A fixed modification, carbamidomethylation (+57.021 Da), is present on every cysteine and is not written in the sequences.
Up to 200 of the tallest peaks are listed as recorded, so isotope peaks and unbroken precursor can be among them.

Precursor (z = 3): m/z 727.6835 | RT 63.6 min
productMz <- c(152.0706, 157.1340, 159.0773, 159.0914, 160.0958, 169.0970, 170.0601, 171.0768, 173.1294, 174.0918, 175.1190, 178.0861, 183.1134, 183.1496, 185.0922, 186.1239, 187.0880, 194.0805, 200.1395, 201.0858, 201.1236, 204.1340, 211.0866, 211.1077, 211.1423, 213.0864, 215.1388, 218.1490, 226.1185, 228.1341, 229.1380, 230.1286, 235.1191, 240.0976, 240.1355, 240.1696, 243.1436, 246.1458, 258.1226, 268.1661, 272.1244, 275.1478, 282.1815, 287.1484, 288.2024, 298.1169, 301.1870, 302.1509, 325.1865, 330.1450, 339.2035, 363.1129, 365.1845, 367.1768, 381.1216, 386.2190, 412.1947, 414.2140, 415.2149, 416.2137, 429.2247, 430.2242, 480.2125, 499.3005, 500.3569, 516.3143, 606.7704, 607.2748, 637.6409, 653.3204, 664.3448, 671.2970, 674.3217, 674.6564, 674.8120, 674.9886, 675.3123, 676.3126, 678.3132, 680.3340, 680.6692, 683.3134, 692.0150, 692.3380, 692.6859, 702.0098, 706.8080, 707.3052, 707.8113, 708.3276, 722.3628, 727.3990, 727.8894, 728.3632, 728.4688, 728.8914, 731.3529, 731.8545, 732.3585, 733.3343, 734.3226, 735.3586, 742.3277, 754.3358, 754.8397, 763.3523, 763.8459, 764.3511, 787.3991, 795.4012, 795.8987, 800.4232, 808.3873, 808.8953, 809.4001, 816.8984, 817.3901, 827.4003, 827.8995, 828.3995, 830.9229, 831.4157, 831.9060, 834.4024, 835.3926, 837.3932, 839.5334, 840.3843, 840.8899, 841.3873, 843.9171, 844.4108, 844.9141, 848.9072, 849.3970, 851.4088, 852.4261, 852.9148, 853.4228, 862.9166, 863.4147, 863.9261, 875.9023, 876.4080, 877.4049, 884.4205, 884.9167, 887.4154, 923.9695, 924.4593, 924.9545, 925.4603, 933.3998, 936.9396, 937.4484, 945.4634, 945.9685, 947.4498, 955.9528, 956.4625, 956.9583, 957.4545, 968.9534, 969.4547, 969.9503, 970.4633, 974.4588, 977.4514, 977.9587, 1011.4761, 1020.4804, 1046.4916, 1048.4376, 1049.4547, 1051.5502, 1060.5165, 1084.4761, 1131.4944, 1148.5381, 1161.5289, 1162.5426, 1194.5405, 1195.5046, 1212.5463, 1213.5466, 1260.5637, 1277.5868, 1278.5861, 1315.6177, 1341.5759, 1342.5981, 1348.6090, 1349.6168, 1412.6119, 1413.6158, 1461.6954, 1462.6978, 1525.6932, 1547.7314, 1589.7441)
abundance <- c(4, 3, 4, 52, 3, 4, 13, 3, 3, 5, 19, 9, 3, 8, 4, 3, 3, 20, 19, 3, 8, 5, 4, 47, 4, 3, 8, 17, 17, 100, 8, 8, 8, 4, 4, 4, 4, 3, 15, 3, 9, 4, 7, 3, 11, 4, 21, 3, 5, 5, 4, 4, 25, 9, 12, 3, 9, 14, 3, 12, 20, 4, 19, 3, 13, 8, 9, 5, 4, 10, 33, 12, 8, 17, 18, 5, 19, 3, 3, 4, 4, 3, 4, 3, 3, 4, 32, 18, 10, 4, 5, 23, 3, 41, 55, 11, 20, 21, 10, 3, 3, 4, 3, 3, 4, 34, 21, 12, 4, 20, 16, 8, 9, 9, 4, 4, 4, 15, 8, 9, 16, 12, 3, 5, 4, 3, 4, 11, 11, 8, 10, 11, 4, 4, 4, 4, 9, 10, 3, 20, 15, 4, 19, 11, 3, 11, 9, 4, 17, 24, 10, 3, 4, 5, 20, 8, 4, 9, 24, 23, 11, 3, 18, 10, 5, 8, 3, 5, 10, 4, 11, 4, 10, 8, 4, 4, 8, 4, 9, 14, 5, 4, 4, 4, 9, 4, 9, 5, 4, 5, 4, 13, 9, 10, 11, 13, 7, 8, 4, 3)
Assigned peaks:
m/z 159.0914: imm. W
m/z 160.0958: imm. W isotope
m/z 200.1395: a2
m/z 201.1236: y2-NH3
m/z 211.1077: b2-NH3
m/z 218.1490: y2
m/z 228.1341: b2
m/z 229.1380: b2 isotope
m/z 301.1870: y3-CH4SO
m/z 365.1845: y3
m/z 386.2190: a3
m/z 414.2140: b3
m/z 415.2149: b3 isotope
m/z 416.2137: y4-CH4SO
m/z 429.2247: internal-WAK(+43.01)
m/z 430.2242: internal-WAK(+43.01) isotope
m/z 480.2125: y4
m/z 606.7704: y10++
m/z 607.2748: y10++ isotope
m/z 671.2970: y11++
m/z 674.8120: y12-CH4SO++
m/z 675.3123: y12-CH4SO++ isotope
m/z 678.3132: y6-CH4SO
m/z 706.8080: y12++
m/z 707.3052: y12++ isotope
m/z 707.8113: y12++ 2nd isotope
m/z 731.3529: y13-CH4SO++
m/z 731.8545: y13-CH4SO++ isotope
m/z 732.3585: y13-CH4SO++ 2nd isotope
m/z 754.8397: y13-NH3++
m/z 763.3523: y13++
m/z 816.8984: y14-CH4SO++
m/z 840.3843: y14-NH3++
m/z 840.8899: y14-NH3++ isotope
m/z 841.3873: y14-NH3++ 2nd isotope
m/z 848.9072: y14++
m/z 852.4261: y15-CH4SO++
m/z 875.9023: y15-NH3++
m/z 876.4080: y15-NH3++ isotope
m/z 884.4205: y15++
m/z 884.9167: y15++ isotope
m/z 945.4634: y16-CH4SO++
m/z 945.9685: y16-CH4SO++ isotope
m/z 968.9534: y16-NH3++
m/z 969.4547: y16-NH3++ isotope
m/z 969.9503: y16-NH3++ 2nd isotope
m/z 977.4514: y16++
m/z 977.9587: y16++ isotope
m/z 1020.4804: y9-CH4SO
m/z 1084.4761: y9
m/z 1148.5381: y10-CH4SO
m/z 1195.5046: y10-NH3
m/z 1341.5759: y11
m/z 1348.6090: y12-CH4SO
m/z 1349.6168: y12-CH4SO isotope
m/z 1412.6119: y12
m/z 1413.6158: y12 isotope
m/z 1461.6954: y13-CH4SO
m/z 1462.6978: y13-CH4SO isotope
m/z 1525.6932: y13
Peptide call: VQWAK(+43.01)LAEQGERFDDM(+15.99)AK
Certainty: 0.90
Alternative assignments: none
Modifications: carbamylation on K5 and oxidation on M16; Formula: C94H145N27O31S; Calculated mass: 2180.0321 Da; Cleavages seen: 11 of 17; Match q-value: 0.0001; Protein: 14-3-3 domain-containing protein (DPMN_189858, A0A9D4IB75); Location: 8-25; Organism: Dreissena polymorpha; Order taken from the database: V1-Q2, G10-D14, A17-K18

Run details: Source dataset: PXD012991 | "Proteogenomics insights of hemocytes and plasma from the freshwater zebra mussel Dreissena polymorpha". Species: Dreissena polymorpha. Protease used: trypsin. Data were collected on Q Exactive.